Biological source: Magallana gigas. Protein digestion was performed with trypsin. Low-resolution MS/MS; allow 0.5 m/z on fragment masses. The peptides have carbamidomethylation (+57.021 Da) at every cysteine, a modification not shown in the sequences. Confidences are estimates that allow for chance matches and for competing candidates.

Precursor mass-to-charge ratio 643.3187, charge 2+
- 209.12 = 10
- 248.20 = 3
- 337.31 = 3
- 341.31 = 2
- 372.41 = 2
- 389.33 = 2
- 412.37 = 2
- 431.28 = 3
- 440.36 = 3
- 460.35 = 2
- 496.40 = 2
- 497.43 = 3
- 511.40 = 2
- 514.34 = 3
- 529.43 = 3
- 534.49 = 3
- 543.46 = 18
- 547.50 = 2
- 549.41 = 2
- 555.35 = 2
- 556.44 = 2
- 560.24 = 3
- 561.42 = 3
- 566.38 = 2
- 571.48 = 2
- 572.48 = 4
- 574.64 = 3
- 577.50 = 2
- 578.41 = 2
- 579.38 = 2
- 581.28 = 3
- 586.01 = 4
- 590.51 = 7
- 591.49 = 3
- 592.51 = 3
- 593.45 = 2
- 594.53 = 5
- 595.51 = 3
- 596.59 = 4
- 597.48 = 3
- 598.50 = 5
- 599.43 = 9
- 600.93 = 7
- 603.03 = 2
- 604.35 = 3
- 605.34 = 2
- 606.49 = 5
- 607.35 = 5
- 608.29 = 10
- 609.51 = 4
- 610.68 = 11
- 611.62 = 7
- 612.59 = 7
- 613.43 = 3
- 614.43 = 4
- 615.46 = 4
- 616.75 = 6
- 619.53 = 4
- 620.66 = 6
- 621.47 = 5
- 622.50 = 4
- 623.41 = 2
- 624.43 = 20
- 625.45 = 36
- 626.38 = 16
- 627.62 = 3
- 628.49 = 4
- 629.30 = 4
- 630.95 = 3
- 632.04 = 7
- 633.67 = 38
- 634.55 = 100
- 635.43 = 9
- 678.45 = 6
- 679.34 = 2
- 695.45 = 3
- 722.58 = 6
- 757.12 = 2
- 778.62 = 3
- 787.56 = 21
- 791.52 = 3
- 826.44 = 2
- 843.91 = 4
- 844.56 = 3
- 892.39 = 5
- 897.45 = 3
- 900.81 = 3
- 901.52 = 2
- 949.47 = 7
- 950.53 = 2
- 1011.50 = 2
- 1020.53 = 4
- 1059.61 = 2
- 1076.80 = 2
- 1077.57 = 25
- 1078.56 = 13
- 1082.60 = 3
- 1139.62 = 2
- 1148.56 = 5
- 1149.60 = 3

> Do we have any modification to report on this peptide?
None.

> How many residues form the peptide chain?
14 residues in total.

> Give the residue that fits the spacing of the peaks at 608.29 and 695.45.
The gap is 87.16, which matches serine (S), residue mass 87.03.

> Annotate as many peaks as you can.
634.55,p-H2O++
1077.57,y12
1078.56,y12 13C
209.12,b2
608.29,b7
949.47,y10
892.39,y9
1148.56,y13
1020.53,y11
897.45,b10
1082.60,b12
248.20,b3-H2O
1149.60,y13 13C
695.45,b8
460.35,y5
389.33,y4
950.53,y10 13C
1139.62,b13
826.44,b9
1059.61,y12-H2O
1011.50,b11

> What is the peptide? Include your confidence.
HAGAGTLSMANAGK (0.99)